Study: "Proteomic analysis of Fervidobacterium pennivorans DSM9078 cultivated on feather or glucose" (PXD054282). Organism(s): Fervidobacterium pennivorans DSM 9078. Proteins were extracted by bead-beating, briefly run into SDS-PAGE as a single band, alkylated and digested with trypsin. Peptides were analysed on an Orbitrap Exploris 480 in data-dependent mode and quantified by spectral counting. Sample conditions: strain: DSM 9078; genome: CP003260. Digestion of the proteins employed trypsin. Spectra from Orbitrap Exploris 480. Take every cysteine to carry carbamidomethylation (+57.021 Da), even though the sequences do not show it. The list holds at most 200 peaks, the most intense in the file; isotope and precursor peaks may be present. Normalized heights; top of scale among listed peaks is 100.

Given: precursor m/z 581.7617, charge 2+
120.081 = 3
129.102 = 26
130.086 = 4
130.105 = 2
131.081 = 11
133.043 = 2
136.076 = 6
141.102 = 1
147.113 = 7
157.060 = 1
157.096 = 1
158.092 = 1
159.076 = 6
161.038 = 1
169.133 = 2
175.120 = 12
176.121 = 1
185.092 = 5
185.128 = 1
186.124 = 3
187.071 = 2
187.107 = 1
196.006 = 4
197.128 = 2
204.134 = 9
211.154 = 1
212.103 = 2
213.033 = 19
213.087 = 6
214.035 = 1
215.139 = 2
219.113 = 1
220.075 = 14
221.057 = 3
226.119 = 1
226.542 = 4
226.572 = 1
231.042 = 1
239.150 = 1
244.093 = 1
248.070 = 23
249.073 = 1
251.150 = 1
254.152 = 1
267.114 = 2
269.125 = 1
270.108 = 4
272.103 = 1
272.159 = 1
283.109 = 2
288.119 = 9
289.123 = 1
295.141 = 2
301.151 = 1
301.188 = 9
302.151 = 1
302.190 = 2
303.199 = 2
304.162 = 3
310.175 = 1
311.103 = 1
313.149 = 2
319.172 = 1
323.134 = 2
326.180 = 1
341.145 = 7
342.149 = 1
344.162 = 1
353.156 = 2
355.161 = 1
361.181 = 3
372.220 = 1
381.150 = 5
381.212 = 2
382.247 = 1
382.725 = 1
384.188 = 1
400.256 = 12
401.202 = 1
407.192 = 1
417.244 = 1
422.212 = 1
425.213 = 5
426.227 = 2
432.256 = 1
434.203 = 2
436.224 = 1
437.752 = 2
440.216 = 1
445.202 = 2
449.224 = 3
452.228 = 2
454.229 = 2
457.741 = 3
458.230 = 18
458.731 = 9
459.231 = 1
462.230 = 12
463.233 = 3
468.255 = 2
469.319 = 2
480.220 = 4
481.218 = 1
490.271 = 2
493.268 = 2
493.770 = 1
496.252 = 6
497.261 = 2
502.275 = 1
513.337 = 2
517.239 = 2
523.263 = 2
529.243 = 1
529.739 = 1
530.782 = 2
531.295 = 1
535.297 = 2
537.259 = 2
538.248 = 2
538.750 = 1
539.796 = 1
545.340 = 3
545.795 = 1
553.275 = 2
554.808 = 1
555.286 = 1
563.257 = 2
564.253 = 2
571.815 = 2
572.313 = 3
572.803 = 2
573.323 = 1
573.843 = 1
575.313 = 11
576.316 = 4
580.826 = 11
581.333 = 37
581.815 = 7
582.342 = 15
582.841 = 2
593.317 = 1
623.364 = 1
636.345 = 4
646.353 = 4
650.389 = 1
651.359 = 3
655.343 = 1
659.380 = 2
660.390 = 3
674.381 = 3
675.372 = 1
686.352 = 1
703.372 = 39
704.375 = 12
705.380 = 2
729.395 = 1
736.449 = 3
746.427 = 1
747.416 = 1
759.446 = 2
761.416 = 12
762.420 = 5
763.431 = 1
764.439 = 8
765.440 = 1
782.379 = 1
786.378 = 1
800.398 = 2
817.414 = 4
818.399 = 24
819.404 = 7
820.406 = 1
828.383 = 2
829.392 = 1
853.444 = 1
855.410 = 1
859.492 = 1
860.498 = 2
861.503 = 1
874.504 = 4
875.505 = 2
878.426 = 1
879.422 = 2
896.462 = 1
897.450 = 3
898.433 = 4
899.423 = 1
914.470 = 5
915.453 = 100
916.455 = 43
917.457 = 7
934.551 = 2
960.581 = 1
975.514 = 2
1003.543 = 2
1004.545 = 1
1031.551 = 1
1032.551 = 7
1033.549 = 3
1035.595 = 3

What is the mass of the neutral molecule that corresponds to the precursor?
The expression (m/z − 1.00728) × 2 evaluates to 1161.509 Da.

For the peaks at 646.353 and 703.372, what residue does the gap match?
The match is glycine (G): gap 57.019, residue mass 57.021.

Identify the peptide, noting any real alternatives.
SCPN[Deamidated]GAITGER (confident, 99%)

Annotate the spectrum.
int TG-CO	131.08
imm C(cam)	133.04
y(1)-NH3	158.09
int TG	159.08
y(1)	175.12
y(1) iso1	176.12
int PN[Deamidated]-CO	185.09
int AI	185.13
int GE	187.07
int IT-H2O	197.13
int PN[Deamidated]	213.09
int IT	215.14
a(2)	220.08
int N[Deamidated]GA	244.09
b(2)	248.07
b(2) iso1	249.07
int ITG-H2O	254.15
int PN[Deamidated]G	270.11
int ITG	272.16
int TGE	288.12
int TGE iso1	289.12
y(2)	304.16
int PN[Deamidated]GA	341.15
int PN[Deamidated]GA iso1	342.15
y(3)	361.18
int ITGE	401.20
y(4)-NH3	445.20
y(9)-H2O²⁺	449.22
int PN[Deamidated]GAI	454.23
y(9)²⁺	458.23
y(9)²⁺ iso1	458.73
y(9)²⁺ iso2	459.23
y(4)	462.23
y(4) iso1	463.23
y(10)-H2O²⁺	529.24
y(10)²⁺	538.25
y(10)²⁺ iso1	538.75
y(5)	575.31
y(5) iso1	576.32
y(6)	646.35
y(7)-NH3	686.35
y(7)	703.37
y(7) iso1	704.38
y(7) iso2	705.38
y(8)-H2O	800.40
y(8)	818.40
y(8) iso1	819.40
y(8) iso2	820.41
y(9)-H2O	897.45
y(9)-NH3	898.43
y(9)	915.45
y(9) iso1	916.46
y(9) iso2	917.46